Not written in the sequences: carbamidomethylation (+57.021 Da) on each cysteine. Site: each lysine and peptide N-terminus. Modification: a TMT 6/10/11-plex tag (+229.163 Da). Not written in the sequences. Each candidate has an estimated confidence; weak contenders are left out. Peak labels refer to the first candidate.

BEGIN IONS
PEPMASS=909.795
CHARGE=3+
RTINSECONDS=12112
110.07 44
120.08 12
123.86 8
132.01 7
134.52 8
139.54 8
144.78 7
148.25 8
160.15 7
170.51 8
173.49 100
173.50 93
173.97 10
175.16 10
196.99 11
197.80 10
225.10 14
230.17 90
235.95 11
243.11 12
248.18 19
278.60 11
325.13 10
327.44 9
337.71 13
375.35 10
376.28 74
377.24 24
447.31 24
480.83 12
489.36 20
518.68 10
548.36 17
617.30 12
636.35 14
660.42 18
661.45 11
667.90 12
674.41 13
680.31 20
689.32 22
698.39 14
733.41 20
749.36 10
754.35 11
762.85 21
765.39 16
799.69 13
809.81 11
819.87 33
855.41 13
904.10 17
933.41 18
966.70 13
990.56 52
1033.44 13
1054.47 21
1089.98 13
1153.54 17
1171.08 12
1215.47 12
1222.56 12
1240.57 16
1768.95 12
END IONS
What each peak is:
mz,ion
376.28,y1
489.36,y2
990.56,y6
636.35,b4
765.39,b5
1054.47,b7
1153.54,b8
1240.57,b9
689.32,b10^2
762.85,b11^2
819.87,b12^2
1222.56,b9-H2O
680.31,b10-H2O^2
110.07,immonium H
120.08,immonium F
230.17,cleaved tag
Candidate peptides:
#1 TASFECEVSHFNVPSMWLK, 99%
Molecular formula: C118[13C]8H189N27[15N]2O34S2
Intensity explained: 39%
Bonds covered: 11 of 18
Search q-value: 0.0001

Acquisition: Sample from Sus scrofa domesticus. Digest: trypsin. Acquired on Orbitrap Fusion with HCD.